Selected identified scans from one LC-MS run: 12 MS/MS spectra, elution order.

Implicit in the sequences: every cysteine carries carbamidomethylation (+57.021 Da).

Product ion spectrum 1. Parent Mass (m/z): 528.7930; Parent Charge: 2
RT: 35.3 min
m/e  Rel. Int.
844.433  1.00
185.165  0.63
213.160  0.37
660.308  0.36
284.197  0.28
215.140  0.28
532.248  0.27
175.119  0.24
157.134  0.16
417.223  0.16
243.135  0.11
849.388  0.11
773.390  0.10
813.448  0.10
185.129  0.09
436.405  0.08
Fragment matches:
175.119: y1 +R
417.223: y3 +QN
532.248: y4 +D
660.308: y5 +Q
773.390: y6 +I
844.433: y7 +A
213.160: b2 +LV
284.197: b3 +A
185.165: a2
157.134: int(AI-CO)
185.129: int(AI)
Peptide: LVAIQDQNR - near certain, 99%
Modified residues: none | Precursor error: -0.9 ppm | Matched intensity: 85%

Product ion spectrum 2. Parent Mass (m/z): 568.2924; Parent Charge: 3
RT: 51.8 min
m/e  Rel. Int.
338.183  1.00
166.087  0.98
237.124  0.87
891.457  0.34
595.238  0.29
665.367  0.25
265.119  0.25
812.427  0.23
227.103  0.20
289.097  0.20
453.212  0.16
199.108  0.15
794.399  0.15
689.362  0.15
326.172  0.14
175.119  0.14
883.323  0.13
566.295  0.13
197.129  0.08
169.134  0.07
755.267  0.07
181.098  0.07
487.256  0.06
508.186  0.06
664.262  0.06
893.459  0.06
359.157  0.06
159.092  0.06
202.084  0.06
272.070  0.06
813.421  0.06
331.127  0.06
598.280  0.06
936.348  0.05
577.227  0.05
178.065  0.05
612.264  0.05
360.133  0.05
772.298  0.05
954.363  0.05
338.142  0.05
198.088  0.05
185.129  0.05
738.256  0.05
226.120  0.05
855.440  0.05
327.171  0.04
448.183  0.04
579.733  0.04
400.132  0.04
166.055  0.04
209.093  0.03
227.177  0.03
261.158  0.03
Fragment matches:
175.119: y1 +R
338.183: y2 +Y
453.212: y3 +D
566.295: y4 +I
665.367: y5 +V
794.399: y6 +E
891.457: y7 +P
359.157: b3 +KDD
487.256: b4 +K
812.427: b7 +PVE
226.120: b2-H2O
227.103: b2-NH3
326.172: int(PVE)
Peptide: KDDKPVEPEVIDYR - near certain, 99%
Modified residues: none | Precursor error: -1.2 ppm | Matched intensity: 38%

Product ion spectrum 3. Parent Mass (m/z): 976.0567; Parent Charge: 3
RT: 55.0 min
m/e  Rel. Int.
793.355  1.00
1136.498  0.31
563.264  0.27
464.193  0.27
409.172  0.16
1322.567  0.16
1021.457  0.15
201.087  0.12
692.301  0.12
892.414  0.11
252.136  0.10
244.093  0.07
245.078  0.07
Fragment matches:
464.193: y3 +CER
563.264: y4 +V
692.301: y5 +E
793.355: y6 +T
892.414: y7 +V
1021.457: y8 +E
1136.498: y9 +D
1322.567: y11 +DA
409.172: b4-H2O
201.087: int(AE)
244.093: int(EN)
245.078: int(DE)
Peptide: EPAEYDENNNGDQQDADEVTEVCER - very likely, 90%
Modified residues: only the fixed ones | Precursor error: +0.1 ppm | Matched intensity: 97%

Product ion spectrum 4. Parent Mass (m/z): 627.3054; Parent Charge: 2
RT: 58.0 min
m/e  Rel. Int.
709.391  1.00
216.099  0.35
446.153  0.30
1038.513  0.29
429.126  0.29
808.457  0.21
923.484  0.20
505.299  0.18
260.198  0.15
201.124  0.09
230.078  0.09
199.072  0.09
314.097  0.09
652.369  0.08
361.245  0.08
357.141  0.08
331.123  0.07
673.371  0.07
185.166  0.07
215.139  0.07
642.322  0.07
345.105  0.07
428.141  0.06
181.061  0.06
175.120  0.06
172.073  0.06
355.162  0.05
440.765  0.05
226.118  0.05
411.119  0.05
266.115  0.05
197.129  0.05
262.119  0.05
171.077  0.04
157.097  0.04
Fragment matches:
260.198: y2 +LK
361.245: y3 +T
505.299: y5 +GS
652.369: y6 +F
709.391: y7 +G
808.457: y8 +V
923.484: y9 +D
1038.513: y10 +D
216.099: b2 +TN
331.123: b3 +D
446.153: b4 +D
199.072: b2-NH3
314.097: b3-NH3
428.141: b4-H2O
429.126: b4-NH3
157.097: int(VG)
197.129: int(TL-H2O)
215.139: int(TL)
230.078: int(ND)
262.119: int(GFG)
345.105: int(NDD)
Peptide: TNDDVGFGSTLK - near certain, 99%
Modified residues: none | Precursor error: +2.2 ppm | Matched intensity: 82%

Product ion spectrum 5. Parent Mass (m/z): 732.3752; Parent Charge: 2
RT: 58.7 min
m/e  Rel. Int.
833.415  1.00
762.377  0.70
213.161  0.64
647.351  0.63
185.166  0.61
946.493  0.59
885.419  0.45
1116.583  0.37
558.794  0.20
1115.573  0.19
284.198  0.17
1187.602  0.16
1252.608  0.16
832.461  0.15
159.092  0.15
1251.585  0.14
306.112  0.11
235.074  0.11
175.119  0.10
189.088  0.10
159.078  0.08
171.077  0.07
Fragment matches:
175.119: y1 +R
647.351: y6
762.377: y7 +D
833.415: y8 +A
946.493: y9 +L
213.161: b2 +VL
284.198: b3 +A
1187.602: y12-CH4SO
185.166: a2
159.078: int(AS)
171.077: int(TS-H2O)
189.088: int(TS)
235.074: int(SM[+15.9949])
306.112: int(ASM[+15.9949])
Peptide: VLASM[+15.9949]LADGNTSIR - very likely, 90%
Modified residues: oxidation on M5 | Precursor error: -6.2 ppm | Matched intensity: 74%

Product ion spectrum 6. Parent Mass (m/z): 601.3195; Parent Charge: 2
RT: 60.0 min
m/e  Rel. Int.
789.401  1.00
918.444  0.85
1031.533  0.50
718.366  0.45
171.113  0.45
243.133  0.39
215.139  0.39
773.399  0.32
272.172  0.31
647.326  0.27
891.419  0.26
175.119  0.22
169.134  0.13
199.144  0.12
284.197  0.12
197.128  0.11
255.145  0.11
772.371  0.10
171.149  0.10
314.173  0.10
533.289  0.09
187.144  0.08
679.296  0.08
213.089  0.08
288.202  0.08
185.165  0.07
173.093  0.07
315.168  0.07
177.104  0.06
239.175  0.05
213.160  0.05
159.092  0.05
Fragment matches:
175.119: y1 +R
272.172: y2 +P
533.289: y4 +NF
647.326: y5 +N
718.366: y6 +A
789.401: y7 +A
918.444: y8 +E
1031.533: y9 +I
171.113: b2 +AV
284.197: b3 +I
255.145: y2-NH3
772.371: y7-NH3
185.165: int(VI-CO)
213.160: int(VI)
215.139: int(IE-CO)
243.133: int(IE)
314.173: int(IEA)
Peptide: AVIEAANNFPR - near certain, 99%
Modified residues: none | Precursor error: -0.6 ppm | Matched intensity: 77%

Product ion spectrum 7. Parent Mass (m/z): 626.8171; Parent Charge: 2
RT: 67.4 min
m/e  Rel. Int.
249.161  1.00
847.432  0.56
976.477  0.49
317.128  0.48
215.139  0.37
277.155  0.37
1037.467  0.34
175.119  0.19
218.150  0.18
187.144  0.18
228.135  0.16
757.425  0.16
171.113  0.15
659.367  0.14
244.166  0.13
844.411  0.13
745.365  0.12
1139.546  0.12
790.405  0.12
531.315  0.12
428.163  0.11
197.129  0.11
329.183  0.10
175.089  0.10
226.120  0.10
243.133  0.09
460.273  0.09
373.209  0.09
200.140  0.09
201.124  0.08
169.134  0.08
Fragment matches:
218.150: y2 +AK
460.273: y4 +LE
531.315: y5 +A
659.367: y6 +Q
790.405: y7 +M
847.432: y8 +G
976.477: y9 +E
1139.546: y10 +Y
277.155: b2 +LY
200.140: y2-H2O
201.124: y2-NH3
329.183: y3-H2O
249.161: a2
215.139: int(LE-CO)
243.133: int(LE)
317.128: int(GMQ)
Peptide: LYEGMQALEAK - near certain, 99%
Modified residues: none | Precursor error: +2.2 ppm | Matched intensity: 67%

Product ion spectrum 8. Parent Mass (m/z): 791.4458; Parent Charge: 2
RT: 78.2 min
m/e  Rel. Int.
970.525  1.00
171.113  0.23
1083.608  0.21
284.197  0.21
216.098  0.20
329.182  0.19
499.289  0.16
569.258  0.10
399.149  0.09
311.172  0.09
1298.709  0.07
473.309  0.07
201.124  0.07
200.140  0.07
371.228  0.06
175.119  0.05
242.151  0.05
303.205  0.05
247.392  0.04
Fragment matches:
303.205: y3 +GVK
473.309: y5 +AV
970.525: y10
1083.608: y11 +L
1298.709: y13 +SQ
171.113: b2 +AV
284.197: b3 +L
371.228: b4 +S
499.289: b5 +Q
201.124: int(LS)
216.098: int(SQ)
242.151: int(QL)
311.172: int(LSQ-H2O)
329.182: int(LSQ)
569.258: int(PEGDVA)
Peptide: AVLSQLPEGDVAVGVK - very likely, 90%
Modified residues: none | Precursor error: -0.2 ppm | Matched intensity: 92%

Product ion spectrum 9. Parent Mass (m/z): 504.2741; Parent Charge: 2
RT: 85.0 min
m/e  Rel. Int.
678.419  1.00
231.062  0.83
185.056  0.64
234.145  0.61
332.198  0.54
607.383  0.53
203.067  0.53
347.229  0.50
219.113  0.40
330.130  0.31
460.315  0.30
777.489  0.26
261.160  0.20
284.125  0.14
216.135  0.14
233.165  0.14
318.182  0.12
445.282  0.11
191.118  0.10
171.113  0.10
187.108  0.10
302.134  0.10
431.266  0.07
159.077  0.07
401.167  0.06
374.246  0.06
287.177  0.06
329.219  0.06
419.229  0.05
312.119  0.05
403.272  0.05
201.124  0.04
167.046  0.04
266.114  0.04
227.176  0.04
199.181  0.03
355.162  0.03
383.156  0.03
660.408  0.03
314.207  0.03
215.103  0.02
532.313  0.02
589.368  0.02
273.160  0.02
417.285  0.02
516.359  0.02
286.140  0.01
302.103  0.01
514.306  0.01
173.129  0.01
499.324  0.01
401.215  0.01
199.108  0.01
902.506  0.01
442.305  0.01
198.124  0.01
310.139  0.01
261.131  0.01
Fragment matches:
234.145: y2 +SK
347.229: y3 +L
460.315: y4 +L
607.383: y5 +F
678.419: y6 +A
777.489: y7 +V
231.062: b2 +DD
330.130: b3 +V
401.167: b4 +A
216.135: y2-H2O
329.219: y3-H2O
442.305: y4-H2O
589.368: y5-H2O
660.408: y6-H2O
312.119: b3-H2O
383.156: b4-H2O
203.067: a2
302.134: a3
171.113: int(VA)
173.129: int(LS-CO)
187.108: int(DV-CO)
191.118: int(AF-CO)
199.181: int(LL-CO)
201.124: int(LS)
215.103: int(DV)
219.113: int(AF)
227.176: int(LL)
233.165: int(FL-CO)
261.160: int(FL)
286.140: int(DVA)
314.207: int(LLS)
318.182: int(VAF)
332.198: int(AFL)
374.246: int(FLL)
431.266: int(VAFL)
445.282: int(AFLL)
Peptide: DDVAFLLSK - near certain, 99%
Modified residues: none | Precursor error: +0.1 ppm | Matched intensity: 85%

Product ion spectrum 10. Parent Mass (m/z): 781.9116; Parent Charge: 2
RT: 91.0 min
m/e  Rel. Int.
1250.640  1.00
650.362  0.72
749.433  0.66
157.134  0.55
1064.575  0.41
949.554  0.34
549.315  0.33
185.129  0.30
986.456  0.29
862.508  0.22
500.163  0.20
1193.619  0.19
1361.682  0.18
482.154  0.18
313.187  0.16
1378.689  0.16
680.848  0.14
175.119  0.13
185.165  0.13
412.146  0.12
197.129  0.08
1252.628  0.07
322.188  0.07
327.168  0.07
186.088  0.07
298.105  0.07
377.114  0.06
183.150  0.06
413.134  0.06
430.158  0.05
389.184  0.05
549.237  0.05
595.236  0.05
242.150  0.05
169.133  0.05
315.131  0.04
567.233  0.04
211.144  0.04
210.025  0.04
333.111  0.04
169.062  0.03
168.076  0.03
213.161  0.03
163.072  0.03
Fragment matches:
175.119: y1 +R
322.188: y2 +F
549.315: y5 +GGI
650.362: y6 +T
749.433: y7 +V
862.508: y8 +L
949.554: y9 +S
1064.575: y10 +D
1193.619: y11 +E
1250.640: y12 +G
1378.689: y13 +Q
185.129: b2 +AI
313.187: b3 +Q
1361.682: y13-NH3
680.848: y13-H2O++
157.134: a2
185.165: int(LV-CO)
186.088: int(QG)
213.161: int(LV)
242.150: int(IQ)
315.131: int(QGE)
430.158: int(QGED)
Peptide: AIQGEDSLVTGGIFR - near certain, 99%
Modified residues: none | Precursor error: -0.9 ppm | Matched intensity: 78%

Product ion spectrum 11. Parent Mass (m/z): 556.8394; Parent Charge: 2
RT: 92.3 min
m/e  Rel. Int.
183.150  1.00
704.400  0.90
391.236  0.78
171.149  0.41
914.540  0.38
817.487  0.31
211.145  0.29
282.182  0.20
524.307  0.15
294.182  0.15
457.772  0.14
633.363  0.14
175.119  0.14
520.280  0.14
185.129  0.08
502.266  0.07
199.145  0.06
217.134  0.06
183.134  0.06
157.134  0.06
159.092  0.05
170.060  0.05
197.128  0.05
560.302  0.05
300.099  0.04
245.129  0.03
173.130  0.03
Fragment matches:
294.182: y2 +FK
391.236: y3 +P
520.280: y4 +E
633.363: y5 +L
704.400: y6 +A
817.487: y7 +I
914.540: y8 +P
457.772: y8++
199.145: b2 +VV
502.266: y4-H2O
171.149: a2
157.134: int(IA-CO)
183.150: int(PI-CO)
185.129: int(IA)
197.128: int(VP)
211.145: int(PI)
217.134: int(PF-CO)
245.129: int(PF)
282.182: int(PIA)
524.307: int(PIALE)
Peptide: VVPIALEPFK - near certain, 99%
Modified residues: none | Precursor error: +0.1 ppm | Matched intensity: 93%

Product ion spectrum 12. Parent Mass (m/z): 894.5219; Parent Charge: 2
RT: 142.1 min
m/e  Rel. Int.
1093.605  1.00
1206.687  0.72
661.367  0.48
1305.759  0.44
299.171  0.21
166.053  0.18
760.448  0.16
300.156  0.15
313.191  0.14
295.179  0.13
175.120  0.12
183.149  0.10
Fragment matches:
175.120: y1 +R
661.367: y5
1093.605: y9
1206.687: y10 +I
1305.759: y11 +V
299.171: b3 +VAQ
Peptide: VAQLAVIGYIVPEIFR - very likely, 90%
Modified residues: none | Precursor error: -3.0 ppm | Matched intensity: 77%

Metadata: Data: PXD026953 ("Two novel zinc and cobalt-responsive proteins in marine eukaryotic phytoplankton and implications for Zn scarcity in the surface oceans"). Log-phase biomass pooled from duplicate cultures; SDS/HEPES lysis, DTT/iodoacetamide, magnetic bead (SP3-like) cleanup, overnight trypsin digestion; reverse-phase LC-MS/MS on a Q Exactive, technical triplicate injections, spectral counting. Sample conditions: organism: Thalassiosira pseudonana; strain: CCMP1335; material: whole cells; treatment: cobalt added (no zinc); time: log phase; medium: EDTA-buffered trace metal seawater medium. Digestion enzyme: trypsin. Mass spectrometer used: Q Exactive.